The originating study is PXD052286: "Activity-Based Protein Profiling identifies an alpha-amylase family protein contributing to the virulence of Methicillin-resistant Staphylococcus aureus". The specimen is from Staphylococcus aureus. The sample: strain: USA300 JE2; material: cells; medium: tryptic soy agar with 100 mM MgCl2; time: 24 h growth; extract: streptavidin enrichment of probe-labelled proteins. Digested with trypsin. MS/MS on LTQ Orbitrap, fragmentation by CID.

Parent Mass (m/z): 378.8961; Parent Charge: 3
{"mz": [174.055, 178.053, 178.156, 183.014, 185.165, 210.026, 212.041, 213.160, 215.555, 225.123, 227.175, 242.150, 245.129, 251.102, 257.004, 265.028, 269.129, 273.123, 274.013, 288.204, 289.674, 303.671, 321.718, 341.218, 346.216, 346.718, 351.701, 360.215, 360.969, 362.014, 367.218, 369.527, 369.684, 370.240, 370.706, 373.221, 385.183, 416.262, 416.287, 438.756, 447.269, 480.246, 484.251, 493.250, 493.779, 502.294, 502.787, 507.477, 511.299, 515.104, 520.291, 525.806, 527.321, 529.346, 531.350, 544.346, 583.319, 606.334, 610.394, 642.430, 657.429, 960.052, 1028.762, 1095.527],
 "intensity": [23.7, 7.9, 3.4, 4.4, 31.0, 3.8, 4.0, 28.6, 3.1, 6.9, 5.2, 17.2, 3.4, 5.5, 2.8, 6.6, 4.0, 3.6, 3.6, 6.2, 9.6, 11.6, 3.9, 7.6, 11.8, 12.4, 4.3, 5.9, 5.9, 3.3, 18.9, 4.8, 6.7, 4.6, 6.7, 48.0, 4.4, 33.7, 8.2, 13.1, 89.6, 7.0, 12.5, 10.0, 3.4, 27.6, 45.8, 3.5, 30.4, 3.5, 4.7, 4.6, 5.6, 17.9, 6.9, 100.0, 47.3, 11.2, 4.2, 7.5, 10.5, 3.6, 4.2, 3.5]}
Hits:
* LQNHLIQLR (confident)
Modifications: none; Formula: C50H87N17O13; Calculated monoisotopic mass: 1133.6669 Da; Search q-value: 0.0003; Protein's organism: Staphylococcus aureus; Measured neutral mass: 1133.666 Da; Residues whose order the peaks leave open: N3-H4, L8-R9
Peak assignments: 288.20 is y2, 416.26 is y3, 529.35 is y4, 642.43 is y5, 321.72 is y5^2+, 447.27 is y7^2+, 511.30 is y8^2+, 242.15 is b2, 493.25 is b4, 606.33 is b5, 303.67 is b5^2+, 360.22 is b6^2+, 438.76 is y7-NH3^2+, 502.79 is y8-NH3^2+, 225.12 is b2-NH3, 351.70 is b6-NH3^2+, 373.22 is p-NH3^3+, 227.18 is internal LI